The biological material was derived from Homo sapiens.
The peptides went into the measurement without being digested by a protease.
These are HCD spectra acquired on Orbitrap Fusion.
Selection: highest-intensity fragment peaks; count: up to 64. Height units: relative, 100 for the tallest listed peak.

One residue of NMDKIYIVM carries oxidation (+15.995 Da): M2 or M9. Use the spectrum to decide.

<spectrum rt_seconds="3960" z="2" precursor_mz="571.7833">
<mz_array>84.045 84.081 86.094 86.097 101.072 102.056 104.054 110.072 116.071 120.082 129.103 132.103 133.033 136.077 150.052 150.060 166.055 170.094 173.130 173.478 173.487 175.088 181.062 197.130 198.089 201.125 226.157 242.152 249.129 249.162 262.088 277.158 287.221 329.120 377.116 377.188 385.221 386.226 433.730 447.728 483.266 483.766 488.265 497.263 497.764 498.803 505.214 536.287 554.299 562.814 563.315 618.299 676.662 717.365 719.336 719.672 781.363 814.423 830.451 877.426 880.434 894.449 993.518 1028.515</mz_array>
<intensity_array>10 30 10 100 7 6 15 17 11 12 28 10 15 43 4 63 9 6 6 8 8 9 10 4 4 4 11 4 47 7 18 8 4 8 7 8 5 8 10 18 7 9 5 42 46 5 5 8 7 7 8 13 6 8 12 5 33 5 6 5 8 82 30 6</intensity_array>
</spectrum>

M2 bears the modification, and the peptide is NM(+15.99)DKIYIVM. On the basis of y1 at 150.060, y2 at 249.129 and b7 at 894.449, the site that fits is M2, not M9.

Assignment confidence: 0.99
Peaks accounted for: 84.081 is imm(K-NH3) | 86.097 is imm(L/I) | 104.054 is imm(M) | 136.077 is imm(Y) | 150.060 is y1 | 198.089 is b2-CH4SO | 249.129 is y2 | 249.162 is int IY-CO | 262.088 is b2 | 277.158 is int IY | 377.116 is b3 | 447.728 is b7++ | 497.263 is b8++ | 497.764 is b8++ isotope | 505.214 is b4 | 554.299 is b5-CH4SO | 618.299 is b5 | 717.365 is b6-CH4SO | 781.363 is b6 | 830.451 is b7-CH4SO | 877.426 is b7-NH3 | 894.449 is b7 | 993.518 is b8